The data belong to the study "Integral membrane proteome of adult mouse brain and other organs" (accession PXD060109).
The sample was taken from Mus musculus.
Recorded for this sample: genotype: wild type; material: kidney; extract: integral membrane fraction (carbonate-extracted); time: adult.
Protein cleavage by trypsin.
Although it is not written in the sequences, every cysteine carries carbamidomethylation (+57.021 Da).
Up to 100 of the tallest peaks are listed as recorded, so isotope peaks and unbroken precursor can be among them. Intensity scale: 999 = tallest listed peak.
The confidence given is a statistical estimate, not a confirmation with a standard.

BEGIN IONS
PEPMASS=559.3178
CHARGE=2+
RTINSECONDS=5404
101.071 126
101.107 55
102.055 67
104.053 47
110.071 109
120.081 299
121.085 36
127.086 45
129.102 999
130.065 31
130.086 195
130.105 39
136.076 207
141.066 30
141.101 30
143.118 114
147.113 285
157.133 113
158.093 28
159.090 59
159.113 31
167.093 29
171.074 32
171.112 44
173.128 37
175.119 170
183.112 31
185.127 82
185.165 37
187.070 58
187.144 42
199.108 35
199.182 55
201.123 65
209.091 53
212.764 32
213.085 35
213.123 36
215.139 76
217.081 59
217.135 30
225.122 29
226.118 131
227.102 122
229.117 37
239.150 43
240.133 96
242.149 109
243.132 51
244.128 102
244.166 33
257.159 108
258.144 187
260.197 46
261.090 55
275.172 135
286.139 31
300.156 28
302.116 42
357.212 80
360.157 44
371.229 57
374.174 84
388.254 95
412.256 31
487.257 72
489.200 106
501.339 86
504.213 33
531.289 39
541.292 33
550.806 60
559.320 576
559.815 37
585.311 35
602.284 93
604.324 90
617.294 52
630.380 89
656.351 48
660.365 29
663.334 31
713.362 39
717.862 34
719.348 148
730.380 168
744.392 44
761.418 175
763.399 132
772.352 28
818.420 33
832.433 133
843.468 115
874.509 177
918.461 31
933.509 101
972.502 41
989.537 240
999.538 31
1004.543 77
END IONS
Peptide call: KDIMELLQK
Confidence: 0.99
Modified residues: none
Error: -0.2 ppm
Bonds covered: 8 of 8
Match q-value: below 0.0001
Source protein: UDP-glucuronosyltransferase 3A1 (Ugt3a1, Q3UP75)
Position in protein: 127-135
Species: Mus musculus
Measured neutral mass: 1116.621 Da
Order not shown by the fragments: none
Fragment annotation: [(147.113, "y1"), (275.172, "y2"), (388.254, "y3"), (501.339, "y4"), (630.380, "y5"), (761.418, "y6"), (874.509, "y7"), (989.537, "y8"), (244.128, "b2"), (357.212, "b3"), (617.294, "b5"), (730.380, "b6"), (843.468, "b7"), (129.102, "y1-18"), (130.086, "y1-17"), (257.159, "y2-18"), (258.144, "y2-17"), (371.229, "y3-17"), (744.392, "y6-17"), (972.502, "y8-17"), (226.118, "b2-18"), (227.102, "b2-17"), (713.362, "b6-17"), (101.107, "a1"), (550.806, "precursor-17^2+"), (559.320, "precursor^2+"), (360.157, "internal DIM"), (374.174, "internal IME"), (487.257, "internal IMEL"), (489.200, "internal DIME"), (101.071, "Imm-Q"), (102.055, "Imm-E"), (104.053, "Imm-M"), (130.105, "y1-18 isotope")]